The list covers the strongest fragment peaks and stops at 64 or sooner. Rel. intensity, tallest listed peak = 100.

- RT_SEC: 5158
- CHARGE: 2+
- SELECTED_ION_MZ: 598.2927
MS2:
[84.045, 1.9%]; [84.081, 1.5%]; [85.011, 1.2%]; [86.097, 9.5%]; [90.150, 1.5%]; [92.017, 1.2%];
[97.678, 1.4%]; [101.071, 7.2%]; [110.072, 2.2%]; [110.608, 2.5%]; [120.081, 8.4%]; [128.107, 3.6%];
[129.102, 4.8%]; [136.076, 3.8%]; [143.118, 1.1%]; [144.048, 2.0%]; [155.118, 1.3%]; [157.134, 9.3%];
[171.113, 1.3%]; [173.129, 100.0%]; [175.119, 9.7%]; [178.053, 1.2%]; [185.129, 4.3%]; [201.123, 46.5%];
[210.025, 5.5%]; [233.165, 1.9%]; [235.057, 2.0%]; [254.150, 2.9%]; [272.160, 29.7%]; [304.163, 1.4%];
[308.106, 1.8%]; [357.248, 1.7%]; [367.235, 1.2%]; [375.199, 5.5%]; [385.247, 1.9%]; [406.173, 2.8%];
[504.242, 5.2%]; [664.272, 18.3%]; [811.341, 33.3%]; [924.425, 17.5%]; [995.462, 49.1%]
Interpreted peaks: 175.119 [y1], 304.163 [y2], 375.199 [y3], 504.242 [y4], 664.272 [y5], 811.341 [y6], 406.173 [y6++], 924.425 [y7], 995.462 [y8], 201.123 [b2], 272.160 [b3], 385.247 [b4], 254.150 [b3-H2O], 367.235 [b4-H2O], 173.129 [a2], 357.248 [a4], 143.118 [int. VA-CO], 157.134 [int. AL-CO], 171.113 [int. VA], 185.129 [int. AL], 308.106 [int. FC[+57.0215]], 84.045 [immonium E-H2O], 86.097 [immonium L/I], 120.081 [immonium F]
ID: TVALFC[+57.0215]EAER (confident, 99%)
Mods: carbamidomethylation on C6
Molecular formula: C51H82N14O17S
Monoisotopic mass: 1194.5703 Da
Share of listed intensity explained: 89%
Source protein: Methylcrotonoyl-coa carboxylase biotinylated subunitprotein-like protein (LtaPh_3136200, A0A640KPA4)
Protein positions: 84-93

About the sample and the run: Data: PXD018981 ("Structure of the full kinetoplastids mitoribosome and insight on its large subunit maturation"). The study covers Leishmania tarentolae and Trypanosoma cruzi cruzi. Digestion protease: trypsin. Spectra from Q Exactive, fragmentation method HCD.